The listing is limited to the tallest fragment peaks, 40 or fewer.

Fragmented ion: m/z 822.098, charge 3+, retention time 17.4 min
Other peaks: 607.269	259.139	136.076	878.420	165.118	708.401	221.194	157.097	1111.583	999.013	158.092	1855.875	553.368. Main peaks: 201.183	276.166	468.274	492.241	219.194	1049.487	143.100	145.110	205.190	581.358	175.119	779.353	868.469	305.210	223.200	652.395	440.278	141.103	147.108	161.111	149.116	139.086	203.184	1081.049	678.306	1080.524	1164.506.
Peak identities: {"175.119": "y1 +R", "276.166": "y2 +T", "492.241": "y4 +SE", "607.269": "y5 +D", "678.306": "y6 +A", "779.353": "y7 +T", "878.420": "y8 +V", "1049.487": "y10 +GN", "1164.506": "y11 +D", "999.013": "y16++", "468.274": "b1 +(itraq8)-Y", "581.358": "b2 +L", "652.395": "b3 +A", "868.469": "b5 +TD", "708.401": "b7++ +K(itraq8)D", "158.092": "y1-NH3", "259.139": "y2-NH3", "440.278": "a1", "553.368": "a2", "136.076": "imm Y", "305.210": "intact tag"}
Rank 1: (itraq8)-YLATDK(itraq8)DGNVTADSETR
Est. probability: 0.99
Modifications: an iTRAQ 8-plex tag on the N-terminus and an iTRAQ 8-plex tag on K6; Elemental formula: C90[13C]14H170N28[15N]2O38; Monoisotopic mass: 2463.2703 Da; Matched intensity: 53%; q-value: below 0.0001; From protein: Fascin (A0A3Q1GQQ5); Species: Acanthochromis polyacanthus; Observed mass: 2463.272 Da

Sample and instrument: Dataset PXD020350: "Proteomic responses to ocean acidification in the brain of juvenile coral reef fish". Origin (species): Acanthochromis polyacanthus. Sample conditions: material: whole brain; time: juvenile, 5 weeks old; extract: protein, tryptic peptides, SCX fractionated; mixed channels: control and elevated CO2 (short-term, long-term, inter-generational) for sensitive and tolerant parental phenotypes. Cleavage enzyme: trypsin. Spectra were acquired on Q Exactive HF.